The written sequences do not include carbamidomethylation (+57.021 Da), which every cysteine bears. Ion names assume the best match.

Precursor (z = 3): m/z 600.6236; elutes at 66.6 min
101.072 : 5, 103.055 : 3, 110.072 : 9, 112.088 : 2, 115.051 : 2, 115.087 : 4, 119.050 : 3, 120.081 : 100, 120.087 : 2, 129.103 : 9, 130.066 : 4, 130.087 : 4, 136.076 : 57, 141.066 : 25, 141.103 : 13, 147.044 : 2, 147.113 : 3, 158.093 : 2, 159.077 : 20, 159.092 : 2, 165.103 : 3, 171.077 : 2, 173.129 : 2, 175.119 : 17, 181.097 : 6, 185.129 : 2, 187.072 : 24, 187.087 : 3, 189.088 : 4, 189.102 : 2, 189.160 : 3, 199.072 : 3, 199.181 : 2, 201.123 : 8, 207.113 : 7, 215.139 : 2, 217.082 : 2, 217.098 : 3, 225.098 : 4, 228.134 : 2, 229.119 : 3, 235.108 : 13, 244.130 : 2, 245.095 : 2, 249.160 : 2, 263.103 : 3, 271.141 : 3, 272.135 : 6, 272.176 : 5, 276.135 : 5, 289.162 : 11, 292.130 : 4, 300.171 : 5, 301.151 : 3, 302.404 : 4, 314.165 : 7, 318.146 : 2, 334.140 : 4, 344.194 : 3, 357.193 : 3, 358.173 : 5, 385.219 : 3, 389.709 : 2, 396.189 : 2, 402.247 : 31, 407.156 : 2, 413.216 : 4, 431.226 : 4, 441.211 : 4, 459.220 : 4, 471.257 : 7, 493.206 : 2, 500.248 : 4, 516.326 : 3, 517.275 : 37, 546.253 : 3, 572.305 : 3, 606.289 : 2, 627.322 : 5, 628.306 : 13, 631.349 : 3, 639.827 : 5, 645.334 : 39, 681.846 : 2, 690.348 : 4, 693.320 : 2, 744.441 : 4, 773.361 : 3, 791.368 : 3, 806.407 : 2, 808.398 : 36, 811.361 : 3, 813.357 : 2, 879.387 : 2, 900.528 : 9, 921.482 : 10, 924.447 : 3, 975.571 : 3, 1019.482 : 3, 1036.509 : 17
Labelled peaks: {"immonium Q": 101.072, "immonium R-NH3": 112.088, "immonium F": 120.081, "immonium Y": 136.076, "y1-NH3": 158.093, "a2": 159.077, "internal ST-H2O": 171.077, "y1": 175.119, "b2": 187.072, "internal ST": 189.088, "internal DI-CO": 201.123, "internal FS-CO": 207.113, "internal FS-H2O": 217.098, "internal LN": 228.134, "internal DI": 229.119, "internal FS": 235.108, "internal DF": 263.103, "y2-NH3": 272.135, "y2": 289.162, "internal YQ": 292.130, "y5-H2O++": 314.165, "b3": 334.140, "internal TK(+114.04)": 344.194, "internal K(+114.04)D": 358.173, "y3-NH3": 385.219, "y6-NH3++": 396.189, "y3": 402.247, "internal YQD": 407.156, "internal STK(+114.04)-H2O": 413.216, "internal STK(+114.04)": 431.226, "internal TK(+114.04)D-H2O": 441.211, "internal TK(+114.04)D": 459.220, "internal K(+114.04)DI": 471.257, "y4-NH3": 500.248, "y4": 517.275, "internal STK(+114.04)D": 546.253, "internal TK(+114.04)DI": 572.305, "y5-H2O": 627.322, "y5-NH3": 628.306, "y9++": 639.827, "y5": 645.334, "y10++": 690.348, "y6-NH3": 791.368, "y6": 808.398, "b7": 879.387, "y7": 921.482, "y8-NH3": 1019.482, "y8": 1036.509}
Candidate sequences:
#1 ADFSTK(+114.04)DIYQDLNR: 0.99
PTMs: a diglycine remnant of ubiquitin on K6; Monoisotopic mass: 1798.8486 Da; Intensity explained: 74%; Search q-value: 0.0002; Measured neutral mass: 1798.849 Da

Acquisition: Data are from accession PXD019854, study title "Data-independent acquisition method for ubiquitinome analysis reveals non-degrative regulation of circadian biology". Species sampled: Homo sapiens. Sample details: strain: U2OS; material: cells; treatment: MG132 (proteasome inhibitor); dose: 10 µM; time: 4 h; medium: DMEM with 10% fetal bovine serum; extract: diGly (K-ε-GG) antibody enrichment; fraction: pool P1. The digesting enzyme was trypsin. Fragmentation: HCD; instrument: Q Exactive.